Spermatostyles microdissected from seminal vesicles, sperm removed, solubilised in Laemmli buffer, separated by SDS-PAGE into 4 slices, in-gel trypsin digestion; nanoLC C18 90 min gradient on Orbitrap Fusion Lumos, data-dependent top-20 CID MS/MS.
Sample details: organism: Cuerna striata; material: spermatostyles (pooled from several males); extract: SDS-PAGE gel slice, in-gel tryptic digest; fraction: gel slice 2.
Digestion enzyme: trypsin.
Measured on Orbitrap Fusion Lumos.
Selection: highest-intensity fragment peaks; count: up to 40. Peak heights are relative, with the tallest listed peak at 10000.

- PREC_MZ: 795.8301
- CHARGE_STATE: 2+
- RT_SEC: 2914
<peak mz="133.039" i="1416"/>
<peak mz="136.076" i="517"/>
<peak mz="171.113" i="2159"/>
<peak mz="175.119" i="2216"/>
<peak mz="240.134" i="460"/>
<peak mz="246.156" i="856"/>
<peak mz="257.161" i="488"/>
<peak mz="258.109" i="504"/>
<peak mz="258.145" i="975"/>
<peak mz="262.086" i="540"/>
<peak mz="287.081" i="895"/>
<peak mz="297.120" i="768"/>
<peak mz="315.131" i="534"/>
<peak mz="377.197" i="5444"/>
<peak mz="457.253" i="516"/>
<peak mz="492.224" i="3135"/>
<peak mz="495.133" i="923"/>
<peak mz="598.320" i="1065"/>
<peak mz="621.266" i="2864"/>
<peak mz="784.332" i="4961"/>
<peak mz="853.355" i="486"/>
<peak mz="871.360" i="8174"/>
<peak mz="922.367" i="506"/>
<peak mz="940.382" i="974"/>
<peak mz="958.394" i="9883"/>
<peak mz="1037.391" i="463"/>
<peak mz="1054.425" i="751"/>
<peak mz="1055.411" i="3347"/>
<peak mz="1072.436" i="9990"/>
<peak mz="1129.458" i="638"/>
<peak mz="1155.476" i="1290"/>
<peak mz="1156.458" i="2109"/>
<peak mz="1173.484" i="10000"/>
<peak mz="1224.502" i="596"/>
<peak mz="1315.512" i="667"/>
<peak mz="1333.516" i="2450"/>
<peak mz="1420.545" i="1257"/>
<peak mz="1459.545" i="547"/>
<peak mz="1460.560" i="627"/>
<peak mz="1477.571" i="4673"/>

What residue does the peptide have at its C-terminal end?
Arginine (R).

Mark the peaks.
y1+ +R at 175.12, y2+ +A at 246.16, y3+ +M at 377.20, y4+ +D at 492.22, y5+ +E at 621.27, y6+ +Y at 784.33, y7+ +S at 871.36, y8+ +S at 958.39, y9+ +N at 1072.44, y10+ +T at 1173.48, y11+ +C[Carbamidomethyl] at 1333.52, y12+ +S at 1420.55, y13+ +G at 1477.57, b2+ +IG at 171.11, b3+ +S at 258.15, y7-H2O+ at 853.36, y8-H2O+ at 940.38, y9-H2O+ at 1054.43, y9-NH3+ at 1055.41, y10-H2O+ at 1155.48, y10-NH3+ at 1156.46, y11-H2O+ at 1315.51, b3-H2O+ at 240.13, internal-C[Carbamidomethyl]T at 262.09, Imm-Y at 136.08

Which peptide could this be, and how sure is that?
IGSC[Carbamidomethyl]TNSSYEDMAR, 0.99

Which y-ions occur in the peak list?
y1, y2, y3, y4, y5, y6, y7, y8, y9, y10, y11, y12 and y13.

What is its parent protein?
aconitate hydratase (g.37025, A0A1B6G2I2, Cuerna arida), residues 155 to 168.